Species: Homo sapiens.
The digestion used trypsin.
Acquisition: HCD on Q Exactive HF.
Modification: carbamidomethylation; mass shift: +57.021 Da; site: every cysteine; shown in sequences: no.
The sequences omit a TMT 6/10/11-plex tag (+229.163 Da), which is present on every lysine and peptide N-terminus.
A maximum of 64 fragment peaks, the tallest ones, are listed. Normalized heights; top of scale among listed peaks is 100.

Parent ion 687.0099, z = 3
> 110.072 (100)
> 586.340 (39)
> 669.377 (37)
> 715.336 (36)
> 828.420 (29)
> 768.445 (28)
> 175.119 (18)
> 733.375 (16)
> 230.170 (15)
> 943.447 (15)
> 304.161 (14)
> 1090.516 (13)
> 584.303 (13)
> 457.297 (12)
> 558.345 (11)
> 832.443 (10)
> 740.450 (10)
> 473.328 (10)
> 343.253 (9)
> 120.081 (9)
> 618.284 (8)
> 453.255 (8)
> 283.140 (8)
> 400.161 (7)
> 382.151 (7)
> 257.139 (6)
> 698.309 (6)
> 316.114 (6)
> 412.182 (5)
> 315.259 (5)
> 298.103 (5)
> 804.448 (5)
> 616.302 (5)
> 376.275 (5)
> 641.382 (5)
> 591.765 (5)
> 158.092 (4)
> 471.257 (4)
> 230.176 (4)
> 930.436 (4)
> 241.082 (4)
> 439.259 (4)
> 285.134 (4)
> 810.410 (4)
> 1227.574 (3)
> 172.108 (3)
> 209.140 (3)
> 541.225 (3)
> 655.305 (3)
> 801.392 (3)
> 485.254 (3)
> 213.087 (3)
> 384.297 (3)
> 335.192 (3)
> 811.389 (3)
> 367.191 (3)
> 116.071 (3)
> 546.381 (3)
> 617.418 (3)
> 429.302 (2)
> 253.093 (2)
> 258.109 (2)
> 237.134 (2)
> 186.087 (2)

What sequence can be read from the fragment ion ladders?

Precursor m/z 687.0099 at 3+ works out to 2058.008 Da neutral mass.

Beginning at water plus a proton (19.018), read the y ions from the C-terminus:
y1 175.119: +156.101 = R
y2 304.161: +129.042 = E
y? 618.284: +314.123 = a mass that would fit Q + W
y? 715.336: +97.052 = P
y? 828.420: +113.084 = L/I
y? 943.447: +115.027 = D
y? 1090.516: +147.069 = F
y? 1227.574: +137.058 = H
How far from the last y ion to MH+? 831.44 = an unresolved gap

b-ion ladder, read starting at the N-terminus, from a single proton (1.007):
b1 343.253: +342.246 = L/I with the terminal +229.16
b2 457.297: +114.044 = N
b3 586.340: +129.043 = E
b4 733.375: +147.035 = M(+15.99)
b5 832.443: +99.068 = V

These steps get as far as LNEM[Oxidation]VHFDLP{314.123}ER, leaving the gaps open. Each L may be isoleucine.

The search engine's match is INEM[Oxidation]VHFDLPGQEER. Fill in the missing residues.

314.123 = GQE (calculated 314.123)
Total: 2058.004 Da calculated, 2058.008 Da from the precursor.

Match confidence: high
Matched peaks:
mz,ion
175.119,y1 +R
304.161,y2 +E
618.284,y5 +GQE
715.336,y6 +P
828.420,y7 +L
943.447,y8 +D
1090.516,y9 +F
1227.574,y10 +H
343.253,b1 +I
457.297,b2 +N
586.340,b3 +E
733.375,b4 +M[Oxidation]
832.443,b5 +V
485.254,b6++ +H
616.302,b8++ +FD
158.092,y1-NH3
698.309,y6-NH3
810.410,y7-H2O
811.389,y7-NH3
655.305,y11-NH3++
669.377,b4-CH4SO
768.445,b5-CH4SO
315.259,a1
429.302,a2
558.345,a3
804.448,a5
186.087,internal GQ
209.140,internal VH-CO
237.134,internal VH
257.139,internal HF-CO
258.109,internal QE
283.140,internal PGQ
285.134,internal HF
400.161,internal HFD
412.182,internal PGQE
541.225,internal PGQEE
110.072,imm(H)
120.081,imm(F)
230.170,whole tag